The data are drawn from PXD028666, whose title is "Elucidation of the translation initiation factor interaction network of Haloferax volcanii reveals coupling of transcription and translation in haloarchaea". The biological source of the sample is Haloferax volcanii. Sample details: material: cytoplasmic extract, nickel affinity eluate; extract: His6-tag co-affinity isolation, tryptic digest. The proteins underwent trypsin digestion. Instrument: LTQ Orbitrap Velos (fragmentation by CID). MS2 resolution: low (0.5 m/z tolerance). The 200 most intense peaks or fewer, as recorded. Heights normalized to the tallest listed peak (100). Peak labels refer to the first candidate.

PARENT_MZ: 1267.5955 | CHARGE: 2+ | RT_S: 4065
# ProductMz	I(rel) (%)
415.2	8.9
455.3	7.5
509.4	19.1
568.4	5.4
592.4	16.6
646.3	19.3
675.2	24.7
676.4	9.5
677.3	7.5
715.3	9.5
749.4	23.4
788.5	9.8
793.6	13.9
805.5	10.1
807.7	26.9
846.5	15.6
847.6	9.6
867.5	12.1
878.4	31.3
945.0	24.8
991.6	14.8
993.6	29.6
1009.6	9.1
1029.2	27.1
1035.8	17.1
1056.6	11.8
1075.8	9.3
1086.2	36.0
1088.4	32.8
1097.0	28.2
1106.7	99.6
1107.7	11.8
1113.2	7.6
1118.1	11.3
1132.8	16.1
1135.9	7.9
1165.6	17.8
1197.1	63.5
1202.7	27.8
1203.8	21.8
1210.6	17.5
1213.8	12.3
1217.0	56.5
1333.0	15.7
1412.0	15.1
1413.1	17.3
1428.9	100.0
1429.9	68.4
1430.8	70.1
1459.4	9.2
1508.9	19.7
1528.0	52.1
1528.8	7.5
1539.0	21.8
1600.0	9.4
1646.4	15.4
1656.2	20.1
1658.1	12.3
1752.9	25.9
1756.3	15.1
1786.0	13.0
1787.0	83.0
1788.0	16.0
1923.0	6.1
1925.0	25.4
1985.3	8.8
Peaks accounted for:
y5: 592.4
y7 +NV: 805.5
y12: 1202.7
y14 +PE: 1428.9
y14^2: 715.3
y15 +V: 1528.0
y17 +EE: 1786.0
y18 +H: 1923.0
y22^2: 1217.0
b6: 749.4
b7 +E: 878.4
b9 +EV: 1106.7
y7-NH3: 788.5
b18-H2O: 1925.0
b9 M+1: 1107.7
y14 M+1: 1429.9
y15 M+1: 1528.8
Call: TIEMHHEEVPEAGPGDNVGFNVR
Estimated probability: 0.99
Also possible: -
Modified residues: none | Monoisotopic mass: 2533.1656 Da | Precursor error: +4.3 ppm | Explained intensity: 37% | Bond coverage: 9 of 22 | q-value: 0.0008 | Protein's organism: Haloferax volcanii | Observed mass: 2533.176 Da | Order taken from the database: I2-H5, P10-E11, A12-D16, N17-V18, G19-R23